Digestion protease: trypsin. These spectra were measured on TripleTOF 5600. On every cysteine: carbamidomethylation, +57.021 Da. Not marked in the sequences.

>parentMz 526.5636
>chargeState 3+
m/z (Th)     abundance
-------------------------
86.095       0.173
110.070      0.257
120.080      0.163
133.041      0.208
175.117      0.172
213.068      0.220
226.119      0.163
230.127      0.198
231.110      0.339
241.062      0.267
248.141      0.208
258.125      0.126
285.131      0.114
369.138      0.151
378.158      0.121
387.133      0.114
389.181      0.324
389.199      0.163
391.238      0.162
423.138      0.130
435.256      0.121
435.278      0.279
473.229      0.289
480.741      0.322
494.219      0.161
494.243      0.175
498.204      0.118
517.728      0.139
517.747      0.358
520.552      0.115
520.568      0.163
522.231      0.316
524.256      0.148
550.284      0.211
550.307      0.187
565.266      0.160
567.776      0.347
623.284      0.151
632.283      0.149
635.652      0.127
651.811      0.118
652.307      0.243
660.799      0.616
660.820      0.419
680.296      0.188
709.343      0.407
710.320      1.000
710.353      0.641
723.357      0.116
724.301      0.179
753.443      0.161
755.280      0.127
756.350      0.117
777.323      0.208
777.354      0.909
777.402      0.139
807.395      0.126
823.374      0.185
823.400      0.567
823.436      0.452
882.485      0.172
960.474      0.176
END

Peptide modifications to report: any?
Negative.

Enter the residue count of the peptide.
Length: 13 residues.

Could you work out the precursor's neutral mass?
Take the m/z, subtract 1.00728, multiply what remains by 3, and you get 1576.669 Da.

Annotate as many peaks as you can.
175.12: y1, 435.28: y3, 550.31: y4, 710.32: y5, 823.40: y6, 960.47: y7, 480.74: y7++, 524.26: y8++, 567.78: y9++, 632.28: y10++, 660.80: y11++, 709.34: y12++, 755.28: b7, 623.28: y10-H2O++, 651.81: y11-H2O++, 369.14: b7-H2O++, 133.04: a1, 520.57: p-H2O+++, 86.10: L/I immonium, 110.07: H immonium, 120.08: F immonium

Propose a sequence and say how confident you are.
CPGESSHICDFIR (confidence 0.99)